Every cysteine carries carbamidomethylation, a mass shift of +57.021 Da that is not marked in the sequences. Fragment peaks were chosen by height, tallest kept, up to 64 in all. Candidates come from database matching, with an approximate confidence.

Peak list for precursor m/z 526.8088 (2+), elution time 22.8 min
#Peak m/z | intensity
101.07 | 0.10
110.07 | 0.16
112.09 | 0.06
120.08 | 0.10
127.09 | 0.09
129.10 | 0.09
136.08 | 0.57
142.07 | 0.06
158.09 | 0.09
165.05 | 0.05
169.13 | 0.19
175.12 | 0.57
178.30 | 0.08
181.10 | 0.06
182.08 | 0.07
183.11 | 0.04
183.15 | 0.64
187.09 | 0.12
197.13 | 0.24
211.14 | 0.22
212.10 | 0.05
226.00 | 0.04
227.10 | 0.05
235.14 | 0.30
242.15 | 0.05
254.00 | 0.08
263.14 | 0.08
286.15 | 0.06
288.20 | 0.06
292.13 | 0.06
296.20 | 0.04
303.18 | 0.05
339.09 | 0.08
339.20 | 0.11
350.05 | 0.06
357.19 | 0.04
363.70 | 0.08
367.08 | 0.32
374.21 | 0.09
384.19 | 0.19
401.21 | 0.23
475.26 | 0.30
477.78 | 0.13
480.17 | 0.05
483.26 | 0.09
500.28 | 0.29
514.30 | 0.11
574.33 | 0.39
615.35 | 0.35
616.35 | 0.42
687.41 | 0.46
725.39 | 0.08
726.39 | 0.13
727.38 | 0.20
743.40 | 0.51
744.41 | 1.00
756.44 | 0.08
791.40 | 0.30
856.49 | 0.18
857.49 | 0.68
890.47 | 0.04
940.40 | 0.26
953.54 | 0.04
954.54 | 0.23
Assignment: VPIQTLPER
Assignment confidence: very strong, 99%
Other candidates: none found
Formula: C47H81N13O14; Monoisotopic mass: 1051.6026 Da; Error: +0.4 ppm; Intensity explained: 26%; Bonds covered: 7 of 8; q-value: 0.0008; Order not fixed by the main ion series: P7-E8
Labelled peaks: 175.12 -> y1, 401.21 -> y3, 514.30 -> y4, 615.35 -> y5, 743.40 -> y6, 856.49 -> y7, 953.54 -> y8, 197.13 -> b2, 158.09 -> y1-17, 286.15 -> y2-18, 384.19 -> y3-17, 725.39 -> y6-18, 169.13 -> a2, 339.20 -> int(PIQ), 101.07 -> Imm-Q, 112.09 -> Imm-R-17

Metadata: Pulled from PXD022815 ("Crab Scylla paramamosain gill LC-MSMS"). Sample from Scylla paramamosain. Enzyme: trypsin. Precursors were fragmented using HCD; instrument: Orbitrap Fusion Lumos.